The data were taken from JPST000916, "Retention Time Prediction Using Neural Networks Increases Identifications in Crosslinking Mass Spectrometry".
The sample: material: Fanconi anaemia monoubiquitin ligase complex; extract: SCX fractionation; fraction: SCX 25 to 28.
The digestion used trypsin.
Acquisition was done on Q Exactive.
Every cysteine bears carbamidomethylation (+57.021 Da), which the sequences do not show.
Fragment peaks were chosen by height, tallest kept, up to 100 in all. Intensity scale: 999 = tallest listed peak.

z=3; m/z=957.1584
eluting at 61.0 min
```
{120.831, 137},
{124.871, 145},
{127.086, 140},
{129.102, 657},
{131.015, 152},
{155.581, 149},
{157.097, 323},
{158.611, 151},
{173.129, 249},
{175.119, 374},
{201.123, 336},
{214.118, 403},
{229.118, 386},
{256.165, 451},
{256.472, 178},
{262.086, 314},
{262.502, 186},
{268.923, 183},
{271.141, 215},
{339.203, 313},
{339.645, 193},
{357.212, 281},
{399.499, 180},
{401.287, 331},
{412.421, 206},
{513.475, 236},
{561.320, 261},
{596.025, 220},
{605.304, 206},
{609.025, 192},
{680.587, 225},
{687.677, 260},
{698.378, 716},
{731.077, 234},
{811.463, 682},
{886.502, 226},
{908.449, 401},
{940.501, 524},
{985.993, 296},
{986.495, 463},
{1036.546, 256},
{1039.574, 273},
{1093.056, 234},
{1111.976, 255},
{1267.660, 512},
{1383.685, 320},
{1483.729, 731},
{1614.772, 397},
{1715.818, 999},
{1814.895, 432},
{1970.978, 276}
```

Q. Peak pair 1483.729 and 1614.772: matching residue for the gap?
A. A residue mass of 131.040, that of methionine (M), matches the observed gap of 131.043.

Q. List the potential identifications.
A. GVVETSLNVGVVTMTDNNVEIHCLIR
Confidence: 98%

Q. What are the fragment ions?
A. 129.102 a2, 157.097 b2, 173.129 internal SL-CO, 175.119 y1, 201.123 internal SL, 214.118 internal NV, 229.118 internal VE, 256.165 b3, 271.141 internal NVG, 357.212 internal GVVT, 401.287 y3, 561.320 y4, 698.378 y5, 811.463 y6, 940.501 y7, 985.993 y17^2, 986.495 y17^2 13C, 1039.574 y8, 1267.660 y10, 1483.729 y12, 1614.772 y13, 1715.818 y14, 1814.895 y15, 1970.978 y17